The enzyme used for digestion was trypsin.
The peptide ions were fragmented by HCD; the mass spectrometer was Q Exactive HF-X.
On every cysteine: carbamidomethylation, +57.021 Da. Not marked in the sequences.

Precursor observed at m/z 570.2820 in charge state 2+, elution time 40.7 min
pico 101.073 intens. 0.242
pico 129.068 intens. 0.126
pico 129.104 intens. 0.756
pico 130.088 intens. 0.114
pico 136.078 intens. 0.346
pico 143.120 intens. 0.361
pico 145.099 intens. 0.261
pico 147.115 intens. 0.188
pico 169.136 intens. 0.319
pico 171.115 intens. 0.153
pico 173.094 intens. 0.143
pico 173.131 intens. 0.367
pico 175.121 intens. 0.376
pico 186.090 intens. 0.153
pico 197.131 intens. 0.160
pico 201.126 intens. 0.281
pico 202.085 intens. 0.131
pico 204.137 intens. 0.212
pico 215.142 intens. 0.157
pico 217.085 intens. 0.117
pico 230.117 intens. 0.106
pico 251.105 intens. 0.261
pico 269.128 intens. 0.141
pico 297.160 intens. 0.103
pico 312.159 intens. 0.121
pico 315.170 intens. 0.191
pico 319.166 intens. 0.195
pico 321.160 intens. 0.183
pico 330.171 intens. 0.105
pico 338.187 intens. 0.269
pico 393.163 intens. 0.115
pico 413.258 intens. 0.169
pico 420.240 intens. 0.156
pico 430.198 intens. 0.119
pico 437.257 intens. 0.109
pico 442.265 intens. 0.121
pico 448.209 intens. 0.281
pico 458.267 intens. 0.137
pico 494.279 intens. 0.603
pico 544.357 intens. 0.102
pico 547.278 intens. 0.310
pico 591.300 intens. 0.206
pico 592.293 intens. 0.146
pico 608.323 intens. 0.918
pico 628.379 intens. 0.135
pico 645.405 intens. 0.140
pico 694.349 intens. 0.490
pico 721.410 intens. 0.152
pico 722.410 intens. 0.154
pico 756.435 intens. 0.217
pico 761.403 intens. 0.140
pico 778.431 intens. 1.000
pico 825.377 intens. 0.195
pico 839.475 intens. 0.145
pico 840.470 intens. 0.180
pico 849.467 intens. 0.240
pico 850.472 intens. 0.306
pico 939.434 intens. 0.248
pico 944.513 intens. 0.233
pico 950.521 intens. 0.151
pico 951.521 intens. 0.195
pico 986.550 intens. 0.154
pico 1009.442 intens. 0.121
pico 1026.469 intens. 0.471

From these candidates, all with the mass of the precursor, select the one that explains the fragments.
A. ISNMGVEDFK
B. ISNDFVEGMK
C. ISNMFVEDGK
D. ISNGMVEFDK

C = ISNMFVEDGK.

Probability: 99%
Peaks accounted for: [(129.104, "y1-H2O"), (130.088, "y1-NH3"), (147.115, "y1"), (173.131, "a2"), (201.126, "b2"), (204.137, "y2"), (297.160, "b3-H2O"), (315.170, "b3"), (319.166, "y3"), (393.163, "int. NMF"), (430.198, "y4-H2O"), (448.209, "y4"), (547.278, "y5"), (694.349, "y6"), (939.434, "y8"), (1009.442, "y9-NH3"), (1026.469, "y9")]
Likely interfering peptide: KLSEIGQTAGLNGVYR (3+, m/z 569.32): y1 175.121, y2 338.187, y3 437.257, b4 458.267, y4 494.279, y5 608.323, y6 721.410, b7 756.435, y7 778.431, y8 849.467, y9 950.521